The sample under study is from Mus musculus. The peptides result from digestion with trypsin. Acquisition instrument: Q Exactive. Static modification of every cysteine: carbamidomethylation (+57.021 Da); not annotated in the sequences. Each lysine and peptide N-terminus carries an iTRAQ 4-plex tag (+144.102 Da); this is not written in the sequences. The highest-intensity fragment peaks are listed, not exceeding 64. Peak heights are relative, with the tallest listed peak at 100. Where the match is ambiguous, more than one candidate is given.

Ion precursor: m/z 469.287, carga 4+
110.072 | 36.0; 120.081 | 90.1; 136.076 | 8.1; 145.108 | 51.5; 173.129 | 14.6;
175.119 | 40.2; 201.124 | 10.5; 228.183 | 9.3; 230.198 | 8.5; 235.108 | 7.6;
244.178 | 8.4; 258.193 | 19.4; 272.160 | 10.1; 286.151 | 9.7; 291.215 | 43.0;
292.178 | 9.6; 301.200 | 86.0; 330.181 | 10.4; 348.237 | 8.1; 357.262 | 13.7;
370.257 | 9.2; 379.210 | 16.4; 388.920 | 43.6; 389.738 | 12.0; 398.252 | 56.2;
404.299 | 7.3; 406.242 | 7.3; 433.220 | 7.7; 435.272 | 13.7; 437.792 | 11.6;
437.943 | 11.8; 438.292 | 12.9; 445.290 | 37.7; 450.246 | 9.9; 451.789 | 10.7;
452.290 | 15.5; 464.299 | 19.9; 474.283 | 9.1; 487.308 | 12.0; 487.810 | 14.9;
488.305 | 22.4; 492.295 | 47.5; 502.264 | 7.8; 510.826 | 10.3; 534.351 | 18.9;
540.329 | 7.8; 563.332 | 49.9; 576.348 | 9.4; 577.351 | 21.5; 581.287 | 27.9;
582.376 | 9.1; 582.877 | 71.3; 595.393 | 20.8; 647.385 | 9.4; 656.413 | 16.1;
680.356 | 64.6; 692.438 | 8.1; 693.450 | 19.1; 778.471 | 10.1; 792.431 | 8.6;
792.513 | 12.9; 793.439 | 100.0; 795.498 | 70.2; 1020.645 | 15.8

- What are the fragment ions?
  - 291.215: y1 +K
- 348.237: y2 +G
- 445.290: y3 +P
- 301.200: y4^2 +R
- 795.498: y6 +PP
- 398.252: y6^2
- 534.351: y7^2 +K
- 582.877: y8^2 +P
- 388.920: y8^3
- 656.413: y9^2 +F
- 437.943: y9^3
- 292.178: b1 +F
- 379.210: b2 +S
- 492.295: b3 +L
- 563.332: b4 +A
- 540.329: b7^2 +FPK
- 778.471: y6-NH3
- 389.738: y6-NH3^2
- 474.283: b3-H2O
- 464.299: a3
- 173.129: SL-CO internal
- 201.124: SL internal
- 272.160: SLA internal
- 370.257: PK internal
- 120.081: Imm-F
- 145.108: cleaved tag

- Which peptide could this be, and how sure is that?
  - FSLAFPKPPRPGK 0.99

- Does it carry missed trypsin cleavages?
  Missed sites: 0.

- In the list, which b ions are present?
  b1, b2, b3, b4 and b7.

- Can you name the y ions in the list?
  y1, y2, y3, y4, y6, y7, y8 and y9.

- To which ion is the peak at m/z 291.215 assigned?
  The signal at m/z 291.215 corresponds to y1, namely the last residue (K), charge 1+.